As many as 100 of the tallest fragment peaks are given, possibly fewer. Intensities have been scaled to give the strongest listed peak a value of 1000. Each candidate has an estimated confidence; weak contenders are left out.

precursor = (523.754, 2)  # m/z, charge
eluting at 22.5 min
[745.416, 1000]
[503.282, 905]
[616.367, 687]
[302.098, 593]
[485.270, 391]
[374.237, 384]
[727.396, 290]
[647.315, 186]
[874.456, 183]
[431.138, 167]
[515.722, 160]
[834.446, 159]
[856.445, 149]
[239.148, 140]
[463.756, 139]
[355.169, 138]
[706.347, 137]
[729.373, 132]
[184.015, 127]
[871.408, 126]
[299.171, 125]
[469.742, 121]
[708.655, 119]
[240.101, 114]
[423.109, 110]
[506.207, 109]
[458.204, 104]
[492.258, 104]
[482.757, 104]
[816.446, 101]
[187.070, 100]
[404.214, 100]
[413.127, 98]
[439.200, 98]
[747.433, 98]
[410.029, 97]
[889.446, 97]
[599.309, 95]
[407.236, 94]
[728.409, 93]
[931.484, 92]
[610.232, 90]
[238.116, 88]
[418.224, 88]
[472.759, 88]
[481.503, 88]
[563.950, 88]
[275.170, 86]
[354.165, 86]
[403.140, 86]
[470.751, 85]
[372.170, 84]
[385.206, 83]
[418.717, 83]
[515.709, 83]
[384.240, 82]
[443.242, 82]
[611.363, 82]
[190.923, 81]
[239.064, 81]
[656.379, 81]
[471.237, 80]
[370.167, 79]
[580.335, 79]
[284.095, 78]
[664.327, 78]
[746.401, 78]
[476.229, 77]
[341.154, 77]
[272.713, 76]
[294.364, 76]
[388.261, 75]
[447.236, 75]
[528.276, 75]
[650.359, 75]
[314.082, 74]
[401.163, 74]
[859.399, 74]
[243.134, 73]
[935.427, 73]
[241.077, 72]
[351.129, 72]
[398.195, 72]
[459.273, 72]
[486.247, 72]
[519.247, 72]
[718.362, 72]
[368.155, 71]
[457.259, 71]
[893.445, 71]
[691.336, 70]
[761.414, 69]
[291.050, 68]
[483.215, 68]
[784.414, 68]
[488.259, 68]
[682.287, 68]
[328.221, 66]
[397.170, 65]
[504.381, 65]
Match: DGEEIEVQK
Confidence: very strong
Other candidates: n/a
Modifications: none; Theoretical neutral mass: 1045.4928 Da; Explained intensity: 40%; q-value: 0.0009; Protein match: Glucagon receptor (GCGR, P47871); Position in protein: 124-132; Measured neutral mass: 1045.493 Da; Cleavage: one end was not made by the enzyme
Interpreted peaks: y2 at 275.170, b3 at 302.098, y3 at 374.237, b4-H2O at 413.127, b4 at 431.138, y4-H2O at 485.270, y4-NH3 at 486.247, y4 at 503.282, y5 at 616.367, y6-H2O at 727.396, y6 at 745.416, y7-H2O at 856.445, y7 at 874.456, y8 at 931.484

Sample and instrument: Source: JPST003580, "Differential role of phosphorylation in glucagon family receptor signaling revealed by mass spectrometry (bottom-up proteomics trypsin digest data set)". The origin of the sample is Homo sapiens. Conditions of this sample: strain: FreeStyle 293-F; material: cells; treatment: vehicle (DMSO); time: 10 min. Protease: trypsin.